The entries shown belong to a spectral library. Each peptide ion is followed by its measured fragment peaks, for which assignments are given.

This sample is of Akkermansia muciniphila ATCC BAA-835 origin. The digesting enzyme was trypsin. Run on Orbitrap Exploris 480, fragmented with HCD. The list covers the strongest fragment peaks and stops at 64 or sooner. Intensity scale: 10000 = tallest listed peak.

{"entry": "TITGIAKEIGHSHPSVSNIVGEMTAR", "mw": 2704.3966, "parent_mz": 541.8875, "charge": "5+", "msms": [[101.071, 192], [102.055, 290, "immonium E"], [104.052, 308, "immonium M"], [110.071, 212, "immonium H"], [129.102, 380], [159.076, 213, "internal-TG"], [171.149, 205], [175.119, 456, "y1"], [187.072, 389, "internal-GE"], [187.144, 3267, "a2"], [215.139, 1237, "b2"], [217.134, 480], [245.127, 307], [246.156, 238, "y2"], [335.716, 285], [347.204, 1095, "y3"], [419.763, 305], [478.245, 2028, "y4"], [485.236, 432, "internal-PSVSN"], [492.266, 199], [510.611, 255, "b15³⁺"], [533.276, 266], [537.627, 272], [566.638, 733], [572.637, 346, "b17³⁺"], [601.323, 285], [604.652, 1016], [607.286, 681, "y5"], [610.655, 851, "b18³⁺"], [646.296, 313, "y6-H2O"], [648.339, 215], [664.308, 10000, "y6"], [670.423, 405], [673.361, 357, "b13²⁺"], [707.875, 258], [742.385, 525], [748.890, 210], [751.399, 418], [751.888, 259], [756.402, 219, "b15-H2O²⁺"], [763.380, 1279, "y7"], [765.398, 445], [785.404, 293], [794.411, 239], [799.409, 1093], [805.940, 222, "b16-H2O²⁺"], [808.413, 1849], [814.454, 220], [814.943, 331, "b16²⁺"], [838.516, 1004], [849.453, 1137, "b17-H2O²⁺"], [858.456, 988, "b17²⁺"], [864.953, 469], [884.465, 297], [892.975, 201], [901.479, 264], [903.413, 211], [906.476, 1047, "b18-H2O²⁺"], [915.481, 5498, "b18²⁺"], [972.022, 312, "b19²⁺"], [972.520, 442, "b19²⁺ M+1"], [982.523, 229], [983.523, 928], [1345.725, 350, "b13"]]}
Match probability: 0.99

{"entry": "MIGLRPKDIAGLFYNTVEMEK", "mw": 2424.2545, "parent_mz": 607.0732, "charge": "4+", "msms": [[102.055, 704, "immonium E"], [104.053, 2847, "immonium M"], [110.071, 1273], [120.081, 9604, "immonium F"], [129.102, 2522, "y1-H2O"], [130.087, 657, "y1-NH3"], [136.076, 10000, "immonium Y"], [143.118, 653, "internal-IG-CO"], [147.113, 1520, "y1"], [171.113, 749, "internal-IG"], [172.115, 2109], [173.129, 995, "internal-TV-CO"], [201.124, 862, "internal-TV"], [217.137, 9512, "a2"], [242.150, 638, "internal-IAG"], [245.132, 2174, "b2"], [258.146, 898, "y2-H2O"], [261.091, 607, "internal-EM"], [276.156, 679, "y2"], [278.115, 916, "internal-YN"], [283.144, 914], [302.154, 654, "b3"], [407.198, 2297, "y3"], [444.211, 595, "internal-NTVE"], [497.314, 1603], [511.311, 646], [518.227, 1420, "y4-H2O"], [536.239, 4695, "y4"], [567.848, 543], [568.341, 553], [570.849, 621], [571.338, 1752, "b5"], [576.830, 1114, "b11²⁺"], [584.846, 679], [601.324, 1096], [619.380, 2498], [627.862, 610], [633.375, 2054, "b12²⁺"], [635.305, 3477, "y5"], [650.369, 991], [667.383, 968], [692.913, 2754], [695.401, 662], [697.904, 663, "b13-H2O²⁺"], [706.911, 1677, "b13²⁺"], [736.354, 3438, "y6"], [788.437, 562, "b14²⁺"], [796.489, 605, "b7"], [832.391, 1859, "y7-H2O"], [833.378, 2561, "y7-NH3"], [842.466, 520], [845.452, 555, "b15²⁺"], [845.968, 782], [850.397, 4041, "y7"], [908.527, 1793], [911.509, 1118, "b8"], [995.456, 834, "y8-H2O"], [996.443, 2181, "y8-NH3"], [1013.466, 1337, "y8"], [1021.623, 3179], [1022.613, 1495], [1134.698, 663], [1142.529, 545, "y9-H2O"], [1168.681, 1781]]}
Match probability: 0.99